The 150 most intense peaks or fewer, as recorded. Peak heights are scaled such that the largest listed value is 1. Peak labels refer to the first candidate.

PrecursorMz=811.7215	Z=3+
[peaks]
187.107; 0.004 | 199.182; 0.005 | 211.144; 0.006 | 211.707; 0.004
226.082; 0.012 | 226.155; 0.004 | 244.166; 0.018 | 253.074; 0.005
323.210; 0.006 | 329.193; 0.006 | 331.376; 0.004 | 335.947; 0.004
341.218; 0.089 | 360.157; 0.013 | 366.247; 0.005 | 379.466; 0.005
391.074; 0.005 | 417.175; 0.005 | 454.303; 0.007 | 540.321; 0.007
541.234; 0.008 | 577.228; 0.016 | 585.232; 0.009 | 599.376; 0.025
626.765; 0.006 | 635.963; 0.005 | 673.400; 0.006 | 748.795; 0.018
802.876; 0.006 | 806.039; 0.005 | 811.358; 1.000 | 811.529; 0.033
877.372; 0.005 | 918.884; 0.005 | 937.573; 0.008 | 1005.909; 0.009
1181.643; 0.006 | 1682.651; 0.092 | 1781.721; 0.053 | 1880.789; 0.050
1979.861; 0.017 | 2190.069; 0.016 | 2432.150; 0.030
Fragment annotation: 244.166 y2; 341.218 y3; 454.303 y4; 937.573 y9; 1181.643 y11; 1682.651 b15; 1781.721 b16; 1880.789 b17; 1979.861 b18; 226.155 y2-H2O; 323.210 y3-H2O; 806.039 precursor-NH3+++; 211.144 int LP; 360.157 int PFD
Potential peptides:
* S[Phospho]NPFDLLGNDVEDADVVVLPPK (highly likely, 85%)
Elemental formula: C105H166N25O39P | Share of listed intensity explained: 23% | Taxon: Saccharomyces cerevisiae | Order taken from the database: S1-V11, E12-D13, A14-D15, P21-K22

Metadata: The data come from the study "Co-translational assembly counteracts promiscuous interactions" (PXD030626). The material is from Saccharomyces cerevisiae. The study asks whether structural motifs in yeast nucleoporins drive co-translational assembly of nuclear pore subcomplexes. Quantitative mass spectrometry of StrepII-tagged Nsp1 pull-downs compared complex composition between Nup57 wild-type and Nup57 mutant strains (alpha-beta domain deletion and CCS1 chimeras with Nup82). Sample details: material: affinity pull-down eluate. The digestion used trypsin. MS used: Orbitrap Fusion Lumos. Where isotope peaks gave a fragment's charge, it was converted to its singly charged m/z.